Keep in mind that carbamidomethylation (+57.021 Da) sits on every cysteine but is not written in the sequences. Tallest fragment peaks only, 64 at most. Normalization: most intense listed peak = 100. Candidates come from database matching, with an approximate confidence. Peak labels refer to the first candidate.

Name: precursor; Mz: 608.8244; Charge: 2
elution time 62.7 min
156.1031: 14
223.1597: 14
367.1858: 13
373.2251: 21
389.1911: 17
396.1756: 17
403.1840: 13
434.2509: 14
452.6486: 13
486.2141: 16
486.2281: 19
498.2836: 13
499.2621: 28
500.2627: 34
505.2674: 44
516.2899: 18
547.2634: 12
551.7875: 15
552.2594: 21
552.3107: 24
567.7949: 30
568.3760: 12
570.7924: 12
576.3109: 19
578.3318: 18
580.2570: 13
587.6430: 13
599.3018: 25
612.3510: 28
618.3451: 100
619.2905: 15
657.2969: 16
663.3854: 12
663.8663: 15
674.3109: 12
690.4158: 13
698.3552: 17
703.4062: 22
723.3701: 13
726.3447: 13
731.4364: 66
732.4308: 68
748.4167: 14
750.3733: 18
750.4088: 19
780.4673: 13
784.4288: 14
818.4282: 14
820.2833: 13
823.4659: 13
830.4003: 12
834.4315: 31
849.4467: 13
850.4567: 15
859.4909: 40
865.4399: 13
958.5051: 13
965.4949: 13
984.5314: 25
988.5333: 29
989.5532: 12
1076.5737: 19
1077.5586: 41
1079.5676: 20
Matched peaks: {"505.2674": "y5", "618.3451": "y6 +I", "731.4364": "y7 +I", "859.4909": "y8 +Q", "988.5333": "y9 +E", "486.2141": "b4", "599.3018": "b5 +I"}
Sequences that fit:
  DLEQIIAEGTK	uncertain, 50%
  DIEQIIAEGTK	uncertain, 50%
The sequence fits with Ile and with Leu.
Measured neutral mass: 1215.634 Da

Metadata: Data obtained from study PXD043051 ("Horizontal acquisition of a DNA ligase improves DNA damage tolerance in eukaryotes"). The material is from Adineta vaga. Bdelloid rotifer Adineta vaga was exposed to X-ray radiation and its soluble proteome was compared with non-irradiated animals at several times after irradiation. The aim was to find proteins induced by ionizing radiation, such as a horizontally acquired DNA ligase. Sample details: material: whole animal soluble protein extract. Enzymatic digestion was performed using trypsin. Instrument: timsTOF Pro.